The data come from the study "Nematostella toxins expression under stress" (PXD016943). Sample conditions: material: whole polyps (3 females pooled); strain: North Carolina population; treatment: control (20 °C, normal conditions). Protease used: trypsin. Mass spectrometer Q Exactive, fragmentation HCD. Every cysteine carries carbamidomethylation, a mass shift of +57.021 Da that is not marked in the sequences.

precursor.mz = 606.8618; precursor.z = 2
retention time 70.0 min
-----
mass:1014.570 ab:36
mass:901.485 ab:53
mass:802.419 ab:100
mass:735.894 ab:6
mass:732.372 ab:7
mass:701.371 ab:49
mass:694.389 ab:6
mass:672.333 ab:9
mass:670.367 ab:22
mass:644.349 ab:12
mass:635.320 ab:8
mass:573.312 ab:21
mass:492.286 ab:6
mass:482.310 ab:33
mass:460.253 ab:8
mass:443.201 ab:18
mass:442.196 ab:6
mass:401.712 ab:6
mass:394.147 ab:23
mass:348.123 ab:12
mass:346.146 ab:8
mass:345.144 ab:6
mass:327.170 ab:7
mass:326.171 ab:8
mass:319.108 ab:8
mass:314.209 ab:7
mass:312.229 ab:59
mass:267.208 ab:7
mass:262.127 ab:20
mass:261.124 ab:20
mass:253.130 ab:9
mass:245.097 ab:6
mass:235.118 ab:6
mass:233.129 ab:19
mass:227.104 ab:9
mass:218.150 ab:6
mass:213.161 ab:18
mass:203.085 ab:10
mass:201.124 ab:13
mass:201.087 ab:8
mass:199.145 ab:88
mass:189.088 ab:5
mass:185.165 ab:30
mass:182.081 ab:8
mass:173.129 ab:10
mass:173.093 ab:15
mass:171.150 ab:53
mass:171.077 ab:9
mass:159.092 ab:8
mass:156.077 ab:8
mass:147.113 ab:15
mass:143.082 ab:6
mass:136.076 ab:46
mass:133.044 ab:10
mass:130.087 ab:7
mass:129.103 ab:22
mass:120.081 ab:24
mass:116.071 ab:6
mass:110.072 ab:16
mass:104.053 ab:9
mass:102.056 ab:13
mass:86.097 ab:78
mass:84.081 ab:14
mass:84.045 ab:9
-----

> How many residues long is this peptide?
Length: 13 residues.

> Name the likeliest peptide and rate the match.
VVLVTGAGNGLGR, 0.99

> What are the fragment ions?
573.31 y6, 644.35 y7, 701.37 y8, 802.42 y9, 401.71 y9^2, 901.49 y10, 1014.57 y11, 199.15 b2, 312.23 b3, 171.15 a2, 173.13 VT-CO internal, 185.17 VL-CO internal, 201.12 VT internal, 213.16 VL internal, 314.21 LVT internal, 86.10 imm(L/I)